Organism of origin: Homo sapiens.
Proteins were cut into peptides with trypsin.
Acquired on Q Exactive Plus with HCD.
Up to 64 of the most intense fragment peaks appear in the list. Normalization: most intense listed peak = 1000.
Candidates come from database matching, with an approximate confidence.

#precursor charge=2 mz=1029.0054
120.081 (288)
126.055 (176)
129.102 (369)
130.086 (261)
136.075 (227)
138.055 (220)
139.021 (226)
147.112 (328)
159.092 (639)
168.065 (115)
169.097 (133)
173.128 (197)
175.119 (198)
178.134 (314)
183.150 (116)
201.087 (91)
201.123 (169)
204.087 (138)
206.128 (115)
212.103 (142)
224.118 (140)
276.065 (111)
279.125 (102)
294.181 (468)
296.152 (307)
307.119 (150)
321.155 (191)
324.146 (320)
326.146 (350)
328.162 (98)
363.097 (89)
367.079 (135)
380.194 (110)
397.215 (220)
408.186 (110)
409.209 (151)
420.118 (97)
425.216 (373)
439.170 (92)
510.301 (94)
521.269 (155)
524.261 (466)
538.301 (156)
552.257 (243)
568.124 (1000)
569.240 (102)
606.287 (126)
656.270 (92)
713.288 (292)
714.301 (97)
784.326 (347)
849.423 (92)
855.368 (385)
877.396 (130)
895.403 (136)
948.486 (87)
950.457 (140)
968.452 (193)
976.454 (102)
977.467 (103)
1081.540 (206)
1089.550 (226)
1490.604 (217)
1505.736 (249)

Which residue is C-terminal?
K (lysine).

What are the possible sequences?
LDWHPNNVLLAAGSC[Carbamidomethyl]DFK
ID confidence: firm

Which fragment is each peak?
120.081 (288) [Imm-F]
126.055 (176) [n/a]
129.102 (369) [y1-H2O]
130.086 (261) [y1-NH3]
136.075 (227) [n/a]
138.055 (220) [n/a]
139.021 (226) [n/a]
147.112 (328) [y1]
159.092 (639) [Imm-W]
168.065 (115) [n/a]
169.097 (133) [n/a]
173.128 (197) [n/a]
175.119 (198) [n/a]
178.134 (314) [n/a]
183.150 (116) [n/a]
201.087 (91) [n/a]
201.123 (169) [a2]
204.087 (138) [n/a]
206.128 (115) [n/a]
212.103 (142) [n/a]
224.118 (140) [n/a]
276.065 (111) [n/a]
279.125 (102) [n/a]
294.181 (468) [y2]
296.152 (307) [n/a]
307.119 (150) [n/a]
321.155 (191) [n/a]
324.146 (320) [n/a]
326.146 (350) [internal-PNN]
328.162 (98) [internal-NNV]
363.097 (89) [internal-SC[Carbamidomethyl]D]
367.079 (135) [n/a]
380.194 (110) [n/a]
397.215 (220) [n/a]
408.186 (110) [n/a]
409.209 (151) [y3]
420.118 (97) [internal-GSC[Carbamidomethyl]D]
425.216 (373) [internal-PNNV]
439.170 (92) [internal-DWH]
510.301 (94) [n/a]
521.269 (155) [n/a]
524.261 (466) [a4]
538.301 (156) [internal-PNNVL]
552.257 (243) [b4]
568.124 (1000) [n/a]
569.240 (102) [y4]
606.287 (126) [n/a]
656.270 (92) [y5]
713.288 (292) [y6]
714.301 (97) [n/a]
784.326 (347) [y7]
849.423 (92) [n/a]
855.368 (385) [y8]
877.396 (130) [b7]
895.403 (136) [n/a]
948.486 (87) [n/a]
950.457 (140) [n/a]
968.452 (193) [y9]
976.454 (102) [n/a]
977.467 (103) [n/a]
1081.540 (206) [y10]
1089.550 (226) [b9]
1490.604 (217) [n/a]
1505.736 (249) [y14]

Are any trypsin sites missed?
No missed sites.

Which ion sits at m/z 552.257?
mz=552.257; ion=b4; description=the first 4 residues (LDWH), charge 1+